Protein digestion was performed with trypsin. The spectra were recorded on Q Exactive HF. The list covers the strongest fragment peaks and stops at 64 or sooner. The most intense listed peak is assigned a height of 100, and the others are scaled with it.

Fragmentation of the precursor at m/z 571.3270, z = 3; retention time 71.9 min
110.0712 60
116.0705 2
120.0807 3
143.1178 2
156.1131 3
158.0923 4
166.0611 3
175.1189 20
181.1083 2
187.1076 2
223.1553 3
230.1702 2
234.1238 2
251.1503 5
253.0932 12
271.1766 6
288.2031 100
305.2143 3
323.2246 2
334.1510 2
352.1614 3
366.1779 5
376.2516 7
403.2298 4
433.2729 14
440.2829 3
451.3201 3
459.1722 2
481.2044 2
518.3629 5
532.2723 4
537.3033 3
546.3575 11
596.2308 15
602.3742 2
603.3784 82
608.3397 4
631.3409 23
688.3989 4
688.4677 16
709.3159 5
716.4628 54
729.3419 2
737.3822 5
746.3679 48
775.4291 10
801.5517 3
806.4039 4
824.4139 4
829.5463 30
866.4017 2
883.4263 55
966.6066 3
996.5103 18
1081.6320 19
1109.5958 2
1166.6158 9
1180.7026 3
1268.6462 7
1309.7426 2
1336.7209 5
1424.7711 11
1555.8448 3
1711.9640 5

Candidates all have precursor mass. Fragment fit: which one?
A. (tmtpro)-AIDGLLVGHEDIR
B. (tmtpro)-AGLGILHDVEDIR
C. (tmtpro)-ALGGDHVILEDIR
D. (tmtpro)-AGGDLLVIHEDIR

The answer is B.

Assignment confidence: firm, 99%
Ion assignments:
- y1, 175.1189
- y2, 288.2031
- y3, 403.2298
- y4, 532.2723
- y5, 631.3409
- y6, 746.3679
- y7, 883.4263
- y8, 996.5103
- y9, 1109.5958
- y10, 1166.6158
- y12, 1336.7209
- b1, 376.2516
- b2, 433.2729
- b3, 546.3575
- b4, 603.3784
- b5, 716.4628
- b6, 829.5463
- b7, 966.6066
- b8, 1081.6320
- b9, 1180.7026
- b10, 1309.7426
- b11, 1424.7711
- y1-NH3, 158.0923
- y2-NH3, 271.1766
- y6-NH3, 729.3419
- y7-NH3, 866.4017
- a3, 518.3629
- a5, 688.4677
- a6, 801.5517
- p, 1711.9640
- internal LH-CO, 223.1553
- internal LH, 251.1503
- internal HD, 253.0932
- internal HDV, 352.1614
- internal LHD, 366.1779
- internal DVED, 459.1722
- internal HDVE, 481.2044
- Imm-H, 110.0712
- whole tag, 305.2143